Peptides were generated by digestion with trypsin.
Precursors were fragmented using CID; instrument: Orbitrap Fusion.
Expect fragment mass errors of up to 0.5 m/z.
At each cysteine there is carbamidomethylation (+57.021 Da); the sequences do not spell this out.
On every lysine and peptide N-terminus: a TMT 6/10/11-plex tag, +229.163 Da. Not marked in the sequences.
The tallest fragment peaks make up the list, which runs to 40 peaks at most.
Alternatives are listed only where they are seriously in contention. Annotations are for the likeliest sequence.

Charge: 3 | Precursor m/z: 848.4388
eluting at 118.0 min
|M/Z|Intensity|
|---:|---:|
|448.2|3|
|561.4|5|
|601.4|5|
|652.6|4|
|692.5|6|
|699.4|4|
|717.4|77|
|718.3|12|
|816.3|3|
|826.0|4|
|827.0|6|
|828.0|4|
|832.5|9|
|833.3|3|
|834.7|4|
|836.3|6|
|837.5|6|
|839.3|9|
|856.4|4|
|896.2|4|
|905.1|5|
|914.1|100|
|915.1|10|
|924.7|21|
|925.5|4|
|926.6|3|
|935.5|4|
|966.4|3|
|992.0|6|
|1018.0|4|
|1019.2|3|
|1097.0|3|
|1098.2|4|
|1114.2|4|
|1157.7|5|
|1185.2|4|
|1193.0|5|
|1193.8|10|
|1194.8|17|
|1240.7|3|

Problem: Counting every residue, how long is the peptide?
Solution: 19 residues.

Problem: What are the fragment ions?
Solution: {"b2": 448.2, "b3": 561.4, "y10(2+)": 652.6, "b4": 692.5, "y7": 717.4, "y7+i": 718.3, "y8": 832.5, "b5": 839.3, "b11(2+)": 856.4, "b12(2+)": 914.1, "y16(2+)": 992.0, "b16(2+)": 1098.2, "y18(2+)": 1114.2, "b18(2+)": 1185.2, "b9": 1240.7}

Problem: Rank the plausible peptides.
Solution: SMIMFGSQENKDPLSASSR (prob. 0.99)

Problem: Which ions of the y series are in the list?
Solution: y7, y8, y10, y16 and y18.

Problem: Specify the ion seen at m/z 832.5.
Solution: m/z 832.5 represents y8, namely the last 8 residues (DPLSASSR), charge 1+.

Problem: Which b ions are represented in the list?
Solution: b2, b3, b4, b5, b9, b11, b12, b16 and b18.

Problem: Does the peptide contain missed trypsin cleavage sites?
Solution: Yes, 1; the enzyme did not cut after K11.